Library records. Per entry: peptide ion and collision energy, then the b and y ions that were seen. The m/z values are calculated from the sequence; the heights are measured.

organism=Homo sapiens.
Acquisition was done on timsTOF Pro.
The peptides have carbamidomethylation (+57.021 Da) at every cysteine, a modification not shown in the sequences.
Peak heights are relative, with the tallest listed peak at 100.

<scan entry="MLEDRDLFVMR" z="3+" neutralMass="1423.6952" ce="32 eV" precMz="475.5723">
<mass>405.2278 526.2713 552.2963 590.7926 647.3347 665.3803 760.3294 780.4073 873.4135 1020.4819</mass>
<I>25.8 85.3 93.8 100.0 53.4 55.2 75.4 35.6 41.1 30.7</I>
<label>"y3" "y8^2+" "y4" "y9^2+" "y10^2+" "y5" "b6" "y6" "b7" "b8"</label>
</scan>

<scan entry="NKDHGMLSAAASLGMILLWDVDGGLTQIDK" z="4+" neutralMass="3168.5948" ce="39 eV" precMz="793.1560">
<mass>477.7267 503.2824 552.2525 592.2798 604.3301 648.8219 677.3326 717.4141 742.8528 774.4356 799.3949 831.4570 855.9370 912.4789 946.4840 1045.5524 1096.5204</mass>
<I>45.6 78.2 80.2 81.2 84.2 100.0 61.4 67.3 60.4 75.2 76.2 43.6 74.3 58.4 75.2 69.3 93.1</I>
<label>"b9^2+" "y4" "b5" "b12^2+" "y5" "b13^2+" "b14^2+" "y6" "b15^2+" "y7" "b16^2+" "y8" "b17^2+" "b18^2+" "y9" "y10" "b11"</label>
</scan>

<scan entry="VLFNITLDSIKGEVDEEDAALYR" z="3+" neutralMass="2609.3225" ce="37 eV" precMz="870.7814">
<mass>360.2282 451.2664 474.2711 587.3552 622.8661 688.4028 708.3675 715.8981 747.8572 837.4101 847.9152 905.4287 961.9707 1012.4946 1069.0366 1080.5389 1081.4796 1126.0581 1199.5923 1301.7463 1366.6121</mass>
<I>60.8 70.0 75.4 76.2 72.3 32.3 45.4 9.2 80.0 25.4 60.0 66.2 76.9 58.4 66.9 100.0 70.8 50.8 16.1 33.8 34.6</I>
<label>"b3" "y3" "b4" "b5" "b11^2+" "b6" "y6" "b13^2+" "y13^2+" "y7" "y15^2+" "y16^2+" "y17^2+" "y18^2+" "y19^2+" "b20^2+" "y9" "y20^2+" "y21^2+" "b12" "y12"</label>
</scan>

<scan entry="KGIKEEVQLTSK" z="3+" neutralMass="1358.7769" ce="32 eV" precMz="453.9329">
<mass>335.1925 448.2766 513.3031 576.3351 685.3879 784.4564 804.4462 933.4888</mass>
<I>71.4 100.0 42.8 76.5 56.3 35.3 67.2 28.6</I>
<label>"y3" "y4" "b9^2+" "y5" "b6" "b7" "y7" "y8"</label>
</scan>